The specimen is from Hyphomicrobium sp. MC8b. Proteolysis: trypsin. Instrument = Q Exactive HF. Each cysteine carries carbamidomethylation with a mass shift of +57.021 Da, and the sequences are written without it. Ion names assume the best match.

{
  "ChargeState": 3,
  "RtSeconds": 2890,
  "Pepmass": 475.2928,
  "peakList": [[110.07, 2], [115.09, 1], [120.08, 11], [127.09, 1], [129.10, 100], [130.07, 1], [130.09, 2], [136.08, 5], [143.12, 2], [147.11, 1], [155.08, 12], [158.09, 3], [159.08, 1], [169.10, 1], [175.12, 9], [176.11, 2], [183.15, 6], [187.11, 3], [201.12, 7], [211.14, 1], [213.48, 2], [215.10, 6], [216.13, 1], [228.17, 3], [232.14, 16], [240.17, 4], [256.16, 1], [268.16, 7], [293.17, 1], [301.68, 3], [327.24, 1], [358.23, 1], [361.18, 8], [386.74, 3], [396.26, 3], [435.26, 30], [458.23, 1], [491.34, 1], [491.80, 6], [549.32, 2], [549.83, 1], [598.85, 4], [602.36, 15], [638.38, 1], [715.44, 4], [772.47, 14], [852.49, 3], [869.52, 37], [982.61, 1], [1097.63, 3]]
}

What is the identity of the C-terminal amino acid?
That is arginine (R).

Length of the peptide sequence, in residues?
13 residues.

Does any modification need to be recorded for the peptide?
None to report.

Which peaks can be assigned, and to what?
y1	175.12
y2	232.14
y3	361.18
y5	602.36
y5 2+	301.68
y6	715.44
y6 2+	358.23
y7	772.47
y7 2+	386.74
y8	869.52
y8 2+	435.26
y9	982.61
y9 2+	491.80
y10	1097.63
y10 2+	549.32
y11 2+	598.85
b2	228.17
b3	327.24
y1-NH3	158.09
y5-NH3 2+	293.17
y8-NH3	852.49
b2-NH3	211.14
PG-CO internal	127.09
PG internal	155.08
VD-CO internal	187.11
VD internal	215.10
LPG internal	268.16
PGIK internal	396.26
PGIKIE internal	638.38

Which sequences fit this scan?
VKVDLPGIKIEGR 0.98

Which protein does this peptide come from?
Uncharacterized protein (SAMN04488557_0418, A0A1I7MV72, Hyphomicrobium facile), residues 30 to 42; it is shared, with other genes numbering 1.